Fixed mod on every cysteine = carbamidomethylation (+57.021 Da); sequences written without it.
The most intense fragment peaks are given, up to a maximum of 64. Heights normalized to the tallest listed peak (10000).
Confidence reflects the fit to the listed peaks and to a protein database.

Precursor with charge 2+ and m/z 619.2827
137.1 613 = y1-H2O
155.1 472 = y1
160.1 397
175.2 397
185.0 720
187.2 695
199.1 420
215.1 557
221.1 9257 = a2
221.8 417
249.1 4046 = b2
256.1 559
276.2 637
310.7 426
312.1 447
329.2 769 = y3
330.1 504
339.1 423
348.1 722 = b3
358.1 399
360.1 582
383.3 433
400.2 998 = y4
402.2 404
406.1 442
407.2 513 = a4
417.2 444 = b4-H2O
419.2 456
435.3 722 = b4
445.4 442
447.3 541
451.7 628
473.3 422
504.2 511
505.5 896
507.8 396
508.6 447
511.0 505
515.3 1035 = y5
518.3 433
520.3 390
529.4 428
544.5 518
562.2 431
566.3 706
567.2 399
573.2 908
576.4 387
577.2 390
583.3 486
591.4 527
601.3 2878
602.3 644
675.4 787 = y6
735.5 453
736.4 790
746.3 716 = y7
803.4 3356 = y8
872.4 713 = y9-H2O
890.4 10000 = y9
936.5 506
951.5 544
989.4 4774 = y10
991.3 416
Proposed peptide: TFVSGACDASSK[Label:13C(6)15N(2)] (99%)
PTMs: a heavy SILAC label on K12 | Chemical formula: C44[13C]6H80N12[15N]2O20S | Monoisotopic mass: 1236.5536 Da | Mass error: -2.2 ppm | Organism: Homo sapiens | Measured neutral mass: 1236.551 Da | Order not fixed by the main ion series: T1-F2

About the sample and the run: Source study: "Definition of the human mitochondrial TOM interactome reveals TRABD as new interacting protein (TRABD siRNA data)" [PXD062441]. Source species: Homo sapiens. Experimental condition: strain: HEK293 Flp-In T-REx; material: whole cell lysate; medium: SILAC DMEM high glucose with 10% dialyzed FBS; time: 72 h after siRNA transfection; silac mix: TRABD siRNA versus non-targeting siRNA. The enzyme used for digestion was trypsin. Acquisition: HCD on Orbitrap Ascend. The fragment scans are low resolution (about ±0.5 m/z).